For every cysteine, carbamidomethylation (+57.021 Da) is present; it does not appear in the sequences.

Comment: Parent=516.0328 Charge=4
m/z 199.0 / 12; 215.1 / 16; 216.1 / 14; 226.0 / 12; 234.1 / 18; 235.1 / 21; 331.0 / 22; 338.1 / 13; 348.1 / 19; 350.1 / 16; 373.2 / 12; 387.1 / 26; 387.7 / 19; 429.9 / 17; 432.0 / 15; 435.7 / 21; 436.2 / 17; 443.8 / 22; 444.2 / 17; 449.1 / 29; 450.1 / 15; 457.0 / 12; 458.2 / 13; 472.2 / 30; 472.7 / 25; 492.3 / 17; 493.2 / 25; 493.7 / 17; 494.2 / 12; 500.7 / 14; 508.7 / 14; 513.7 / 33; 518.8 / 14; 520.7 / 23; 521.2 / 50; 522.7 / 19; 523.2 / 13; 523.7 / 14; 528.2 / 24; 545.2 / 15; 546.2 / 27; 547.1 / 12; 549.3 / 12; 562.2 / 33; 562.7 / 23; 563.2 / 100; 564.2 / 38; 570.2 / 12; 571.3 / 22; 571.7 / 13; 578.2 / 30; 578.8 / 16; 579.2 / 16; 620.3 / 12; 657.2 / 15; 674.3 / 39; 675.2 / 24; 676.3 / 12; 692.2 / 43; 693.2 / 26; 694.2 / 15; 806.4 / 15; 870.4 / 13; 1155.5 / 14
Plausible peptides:
* DPHGIRPLVIGTLENTNSK (prob. 0.99)
PTMs: none
Formula: C89H149N27O29
Calculated monoisotopic mass: 2060.1015 Da
Error: +0.3 ppm
Species: Trichodesmium erythraeum
Marked peaks:
234.1,y2
331.0,y3-NH3
348.1,y3
350.1,b3
387.1,b7(2+)
443.8,b8(2+)
449.1,y4
493.2,b9(2+)
545.2,y5-H2O
546.2,y5-NH3
547.1,y5-NH3 M+1
563.2,y5
564.2,y5 M+1
578.2,b11(2+)
674.3,y6-H2O
692.2,y6
1155.5,b11

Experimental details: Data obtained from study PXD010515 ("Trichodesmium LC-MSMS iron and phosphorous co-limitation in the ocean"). organism=Trichodesmium erythraeum IMS101. Recorded for this sample: strain: IMS101. Digestion enzyme: trypsin. The instrument in this experiment was Orbitrap Fusion. Fragments were measured at unit resolution, so match them within 0.5 m/z.